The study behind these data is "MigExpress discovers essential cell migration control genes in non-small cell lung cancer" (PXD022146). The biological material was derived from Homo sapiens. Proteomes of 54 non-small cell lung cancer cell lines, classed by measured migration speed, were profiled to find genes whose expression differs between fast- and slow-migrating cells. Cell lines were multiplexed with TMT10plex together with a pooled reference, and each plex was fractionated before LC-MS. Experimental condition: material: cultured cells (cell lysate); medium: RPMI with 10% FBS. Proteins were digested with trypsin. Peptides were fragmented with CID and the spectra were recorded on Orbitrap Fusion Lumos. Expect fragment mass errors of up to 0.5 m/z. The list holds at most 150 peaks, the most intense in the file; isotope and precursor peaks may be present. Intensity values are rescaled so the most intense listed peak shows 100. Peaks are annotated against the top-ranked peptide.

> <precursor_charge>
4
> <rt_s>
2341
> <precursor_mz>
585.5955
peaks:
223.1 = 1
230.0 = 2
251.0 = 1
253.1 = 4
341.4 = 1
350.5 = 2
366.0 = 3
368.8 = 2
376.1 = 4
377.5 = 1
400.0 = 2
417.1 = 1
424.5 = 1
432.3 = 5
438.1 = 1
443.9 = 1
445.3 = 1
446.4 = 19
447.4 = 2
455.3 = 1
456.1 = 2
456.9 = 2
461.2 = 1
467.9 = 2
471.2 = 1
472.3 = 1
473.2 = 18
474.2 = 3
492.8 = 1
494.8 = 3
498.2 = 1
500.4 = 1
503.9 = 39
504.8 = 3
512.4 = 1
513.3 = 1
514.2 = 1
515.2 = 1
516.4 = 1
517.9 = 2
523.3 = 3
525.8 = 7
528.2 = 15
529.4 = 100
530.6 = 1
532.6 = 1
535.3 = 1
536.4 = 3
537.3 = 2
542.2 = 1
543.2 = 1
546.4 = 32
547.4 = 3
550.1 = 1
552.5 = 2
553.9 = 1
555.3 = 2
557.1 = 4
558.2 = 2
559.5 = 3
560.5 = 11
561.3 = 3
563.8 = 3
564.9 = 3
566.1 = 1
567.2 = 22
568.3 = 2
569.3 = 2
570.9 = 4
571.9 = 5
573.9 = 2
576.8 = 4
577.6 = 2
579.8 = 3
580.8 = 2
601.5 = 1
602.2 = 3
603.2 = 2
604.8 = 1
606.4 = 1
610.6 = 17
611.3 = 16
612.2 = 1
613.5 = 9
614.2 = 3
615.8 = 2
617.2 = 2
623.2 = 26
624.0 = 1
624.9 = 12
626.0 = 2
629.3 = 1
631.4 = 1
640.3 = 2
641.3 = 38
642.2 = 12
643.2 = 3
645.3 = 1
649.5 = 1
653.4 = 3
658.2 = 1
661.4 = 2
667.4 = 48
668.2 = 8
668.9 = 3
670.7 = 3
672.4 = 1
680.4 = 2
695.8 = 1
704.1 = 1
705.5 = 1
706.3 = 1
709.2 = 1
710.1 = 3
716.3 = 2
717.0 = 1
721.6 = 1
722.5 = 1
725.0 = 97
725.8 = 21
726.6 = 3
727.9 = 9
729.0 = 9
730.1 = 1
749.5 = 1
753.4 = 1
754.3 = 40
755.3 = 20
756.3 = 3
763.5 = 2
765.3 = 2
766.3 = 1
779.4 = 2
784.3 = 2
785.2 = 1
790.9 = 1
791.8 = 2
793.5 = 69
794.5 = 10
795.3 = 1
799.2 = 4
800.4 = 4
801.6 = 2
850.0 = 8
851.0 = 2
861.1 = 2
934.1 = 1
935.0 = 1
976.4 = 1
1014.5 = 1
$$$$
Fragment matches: [(376.1, "y1"), (446.4, "b7++"), (473.2, "y2"), (474.2, "y2 isotope"), (503.9, "b8++"), (528.2, "b4"), (529.4, "y11+++"), (546.4, "y7++"), (560.5, "b9++"), (567.2, "y12+++"), (610.6, "y8++"), (623.2, "b15+++ or b5-H2O"), (624.9, "b10++"), (641.3, "b5"), (642.2, "b5 isotope"), (653.4, "b11++"), (667.4, "y9++"), (725.0, "y10++"), (754.3, "b6"), (755.3, "b6 isotope"), (793.5, "y11++"), (850.0, "y12++")]
Likeliest peptide: [+229.1629]-AGLGILHDIEGIRYEPK[+229.1629] [99%]
Calculated monoisotopic mass: 2338.3415 Da | Mass error: +4.9 ppm | Intensity explained: 68% | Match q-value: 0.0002 | Protein: tRNA N6-adenosine threonylcarbamoyltransferase, mitochondrial (OSGEPL1, Q9H4B0) | Location: 373-389 | Observed mass: 2338.353 Da